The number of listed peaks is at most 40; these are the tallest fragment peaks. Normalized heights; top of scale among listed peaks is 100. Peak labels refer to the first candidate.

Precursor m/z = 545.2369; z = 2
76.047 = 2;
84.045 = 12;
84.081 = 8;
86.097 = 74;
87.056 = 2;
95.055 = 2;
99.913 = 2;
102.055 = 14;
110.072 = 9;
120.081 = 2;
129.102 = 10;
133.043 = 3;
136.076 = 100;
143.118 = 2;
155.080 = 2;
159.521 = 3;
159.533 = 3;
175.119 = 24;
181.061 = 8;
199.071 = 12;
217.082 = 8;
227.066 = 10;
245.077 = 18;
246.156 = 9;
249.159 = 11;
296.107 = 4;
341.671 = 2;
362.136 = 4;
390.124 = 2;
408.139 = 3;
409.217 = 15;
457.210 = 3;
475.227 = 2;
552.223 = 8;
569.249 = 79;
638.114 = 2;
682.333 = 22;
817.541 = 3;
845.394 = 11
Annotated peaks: immonium E-H2O at 84.045, immonium L/I at 86.097, a1 at 102.055, immonium C(cam) at 133.043, immonium Y at 136.076, y1 at 175.119, a2 at 217.082, b2-H2O at 227.066, b2 at 245.077, y2 at 246.156, y5++ at 341.671, b3 at 408.139, y3 at 409.217, y4-NH3 at 552.223, y4 at 569.249, y5 at 682.333, y6 at 845.394
Plausible peptides:
#1 EDYIC[Carbamidomethyl]YAR | firm
Formula: C47H68N12O16S
Error: -0.4 ppm
Intensity explained: 81%
Bonds covered: 6 of 7
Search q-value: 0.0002
Protein: Neuronal cell adhesion molecule (NRCAM, Q92823)
Protein positions: 214-221
Observed mass: 1088.459 Da

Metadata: Origin (species): Homo sapiens. Protein cleavage by trypsin. These spectra were measured on Q Exactive. Fragment m/z values are singly charged equivalents where a charge could be assigned, and as recorded otherwise.